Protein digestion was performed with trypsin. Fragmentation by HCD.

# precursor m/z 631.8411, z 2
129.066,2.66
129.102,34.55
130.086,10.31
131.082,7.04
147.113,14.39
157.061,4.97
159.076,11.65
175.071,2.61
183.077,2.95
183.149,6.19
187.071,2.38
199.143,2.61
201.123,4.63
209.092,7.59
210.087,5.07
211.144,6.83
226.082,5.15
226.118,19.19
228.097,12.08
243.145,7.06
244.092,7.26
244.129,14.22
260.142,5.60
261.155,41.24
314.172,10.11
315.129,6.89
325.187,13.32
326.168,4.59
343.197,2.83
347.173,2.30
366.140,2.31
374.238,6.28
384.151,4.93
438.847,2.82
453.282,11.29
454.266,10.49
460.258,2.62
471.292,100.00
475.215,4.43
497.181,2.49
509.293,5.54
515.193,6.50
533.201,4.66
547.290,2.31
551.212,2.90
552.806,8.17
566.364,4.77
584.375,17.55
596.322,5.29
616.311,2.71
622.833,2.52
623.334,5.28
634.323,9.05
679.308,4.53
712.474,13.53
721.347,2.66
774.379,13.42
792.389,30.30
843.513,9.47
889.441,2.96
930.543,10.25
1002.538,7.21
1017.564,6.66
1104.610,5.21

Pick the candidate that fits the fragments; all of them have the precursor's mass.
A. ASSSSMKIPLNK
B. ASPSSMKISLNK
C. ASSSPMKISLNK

It's A: ASSSSMKIPLNK. Matched b and y ions by option: 19 for A, 9 for B and 12 for C.

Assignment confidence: near certain, 99%
Fragment ions:
y4: 471.292
y2: 261.155
y1-H2O: 129.102
b8: 792.389
y5: 584.375
y1: 147.113
y2-NH3: 244.129
y6: 712.474
b8-H2O: 774.379
PLN internal: 325.187
b3-H2O: 228.097
b2: 159.076
y4-H2O: 453.282
y4-NH3: 454.266
y1-NH3: 130.086
y8: 930.543
y7: 843.513
y10++: 552.806
b10: 1002.538
y2-H2O: 243.145
a2: 131.082
b4-H2O: 315.129
IP internal: 211.144
y9: 1017.564
y3: 374.238
IP-CO internal: 183.149
MK internal: 260.142
y9++: 509.293
y11++: 596.322
precursor-NH3++: 623.334
y10: 1104.610
SS-H2O internal: 157.061
b6-H2O: 533.201
b7: 679.308
b9: 889.441
b6: 551.212
SMKI internal: 460.258
SS internal: 175.071
precursor-H2O++: 622.833
SMK internal: 347.173